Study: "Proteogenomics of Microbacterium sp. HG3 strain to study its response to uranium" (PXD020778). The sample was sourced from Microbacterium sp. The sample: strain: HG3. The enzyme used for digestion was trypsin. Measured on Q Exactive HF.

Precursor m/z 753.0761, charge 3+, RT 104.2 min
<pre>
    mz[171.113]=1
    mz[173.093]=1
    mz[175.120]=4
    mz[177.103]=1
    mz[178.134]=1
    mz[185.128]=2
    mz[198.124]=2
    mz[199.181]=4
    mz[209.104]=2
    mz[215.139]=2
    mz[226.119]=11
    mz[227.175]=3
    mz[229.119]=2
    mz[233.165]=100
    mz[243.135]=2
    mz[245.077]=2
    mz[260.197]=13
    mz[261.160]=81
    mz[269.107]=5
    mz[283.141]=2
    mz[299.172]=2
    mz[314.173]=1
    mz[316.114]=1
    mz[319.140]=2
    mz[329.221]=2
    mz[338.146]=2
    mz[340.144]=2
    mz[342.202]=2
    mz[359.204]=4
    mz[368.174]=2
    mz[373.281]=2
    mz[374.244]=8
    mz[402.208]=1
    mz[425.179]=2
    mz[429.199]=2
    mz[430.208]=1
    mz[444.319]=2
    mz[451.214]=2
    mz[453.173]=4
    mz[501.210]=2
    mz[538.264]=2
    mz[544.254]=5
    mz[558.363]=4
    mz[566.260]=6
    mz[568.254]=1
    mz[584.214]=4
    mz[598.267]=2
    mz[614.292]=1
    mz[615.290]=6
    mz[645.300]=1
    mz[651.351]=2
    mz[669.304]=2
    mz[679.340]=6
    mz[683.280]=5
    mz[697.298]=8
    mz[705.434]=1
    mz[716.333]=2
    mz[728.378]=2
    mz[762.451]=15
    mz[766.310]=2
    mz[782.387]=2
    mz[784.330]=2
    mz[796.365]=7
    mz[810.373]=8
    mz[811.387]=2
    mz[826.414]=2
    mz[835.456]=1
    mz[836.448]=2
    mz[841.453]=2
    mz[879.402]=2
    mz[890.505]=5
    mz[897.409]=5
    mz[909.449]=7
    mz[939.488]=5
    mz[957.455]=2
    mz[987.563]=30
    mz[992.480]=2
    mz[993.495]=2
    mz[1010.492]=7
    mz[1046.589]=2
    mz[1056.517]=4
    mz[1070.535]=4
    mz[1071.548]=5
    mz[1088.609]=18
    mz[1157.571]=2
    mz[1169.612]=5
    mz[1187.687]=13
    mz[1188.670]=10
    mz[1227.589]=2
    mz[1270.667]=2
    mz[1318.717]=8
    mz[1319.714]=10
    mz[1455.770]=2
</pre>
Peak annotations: {"y2 +LK": 260.197, "y3 +L": 373.281, "y4 +A": 444.319, "y5 +N": 558.363, "y6 +F": 705.434, "y7 +G": 762.451, "y8 +Q": 890.505, "y9 +P": 987.563, "y10 +T": 1088.609, "y11 +V": 1187.687, "y12 +M": 1318.717, "y13 +H": 1455.770, "b2 +IF": 261.160, "b3 +I": 374.244, "b8": 939.488, "b9 +M": 1070.535, "b10 +V": 1169.612, "y12-NH3++": 651.351, "a2": 233.165, "int AL": 185.128, "int PQ-CO": 198.124, "int IL-CO": 199.181, "int AH": 209.104, "int PQ": 226.119, "int IL": 227.175, "int LD": 229.119, "int DE": 245.077, "int HM": 269.107, "int PQG": 283.141, "int NAL": 299.172, "int DEA": 316.114, "int GFN": 319.140, "int EAH": 338.146, "int AHM": 340.144, "int ILD": 342.202, "int HMV": 368.174, "int LDEA": 429.199, "int PQGF": 430.208, "int DEAH": 453.173, "int PQGFN": 544.254, "int PQGFNA": 615.290, "y12 isotope": 1319.714}
Match: IFILDEAHMVTPQGFNALLK (very high)
Modified residues: none
Chemical formula: C105H165N25O28S
Calculated monoisotopic mass: 2256.1977 Da
Precursor mass error: +3.9 ppm
Explained intensity: 72%
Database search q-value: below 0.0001
Measured neutral mass: 2256.206 Da